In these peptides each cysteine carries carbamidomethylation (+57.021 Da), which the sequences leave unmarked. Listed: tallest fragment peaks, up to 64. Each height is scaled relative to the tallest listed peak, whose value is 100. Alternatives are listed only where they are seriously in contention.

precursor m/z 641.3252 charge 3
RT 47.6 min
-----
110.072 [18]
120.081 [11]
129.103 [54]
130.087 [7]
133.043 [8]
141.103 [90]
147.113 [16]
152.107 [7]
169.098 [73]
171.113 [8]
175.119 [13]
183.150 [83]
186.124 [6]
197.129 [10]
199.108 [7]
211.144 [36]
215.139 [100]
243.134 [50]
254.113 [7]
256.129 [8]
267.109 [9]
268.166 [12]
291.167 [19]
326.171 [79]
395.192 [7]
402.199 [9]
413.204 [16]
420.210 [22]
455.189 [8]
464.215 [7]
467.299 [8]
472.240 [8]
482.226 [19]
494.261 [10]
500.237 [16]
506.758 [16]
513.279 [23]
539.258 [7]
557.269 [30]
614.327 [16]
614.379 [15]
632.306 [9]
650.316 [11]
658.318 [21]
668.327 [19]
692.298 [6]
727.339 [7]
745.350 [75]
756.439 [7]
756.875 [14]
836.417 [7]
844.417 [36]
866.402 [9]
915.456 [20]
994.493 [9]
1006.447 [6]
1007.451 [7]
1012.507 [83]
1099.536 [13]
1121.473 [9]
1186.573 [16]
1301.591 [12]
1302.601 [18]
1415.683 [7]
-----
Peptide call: LEPAPLDSSPAVSTHEGSK
Estimated probability: 99%
Not ruled out: nothing close
Mods: none | Chemical formula: C82H132N22O31 | Monoisotopic mass: 1920.9429 Da | Error: +5.7 ppm | Matched intensity: 80% | Cleavages seen: 13 of 18 | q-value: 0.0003 | Organism: Mus musculus | Measured neutral mass: 1920.954 Da | Residues the ladder does not order: L1-E2, P3-L6, G17-S18
Peaks accounted for:
-----
110.072 [18] Imm-H
120.081 [11] ?
129.103 [54] y1-H2O
130.087 [7] y1-NH3
133.043 [8] ?
141.103 [90] int. PA-CO
147.113 [16] y1
152.107 [7] ?
169.098 [73] int. PA
171.113 [8] int. AV
175.119 [13] ?
183.150 [83] int. PL-CO
186.124 [6] ?
197.129 [10] ?
199.108 [7] ?
211.144 [36] int. PL
215.139 [100] a2
243.134 [50] b2
254.113 [7] ?
256.129 [8] int. SPA
267.109 [9] int. HE
268.166 [12] int. PAV
291.167 [19] y3
326.171 [79] int. PLD
395.192 [7] int. EPAP
402.199 [9] y4-H2O
413.204 [16] int. PLDS
420.210 [22] y4
455.189 [8] int. STHE
464.215 [7] ?
467.299 [8] ?
472.240 [8] ?
482.226 [19] ?
494.261 [10] int. PAPLD
500.237 [16] int. PLDSS
506.758 [16] y10++
513.279 [23] ?
539.258 [7] y5-H2O
557.269 [30] y5
614.327 [16] ?
614.379 [15] ?
632.306 [9] ?
650.316 [11] ?
658.318 [21] y6
668.327 [19] ?
692.298 [6] ?
727.339 [7] y7-H2O
745.350 [75] y7
756.439 [7] ?
756.875 [14] ?
836.417 [7] ?
844.417 [36] y8
866.402 [9] ?
915.456 [20] y9
994.493 [9] y10-H2O
1006.447 [6] ?
1007.451 [7] ?
1012.507 [83] y10
1099.536 [13] y11
1121.473 [9] ?
1186.573 [16] y12
1301.591 [12] y13
1302.601 [18] y13 M+1
1415.683 [7] ?
-----

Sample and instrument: The biological material was derived from Mus musculus. Conditions of this sample: strain: C57BL/6J; material: isolated lung alveolar type 2 cells; genotype: wild type (WT/CreERT). The proteins were cleaved with trypsin. How were the spectra acquired? On Q Exactive HF, using HCD.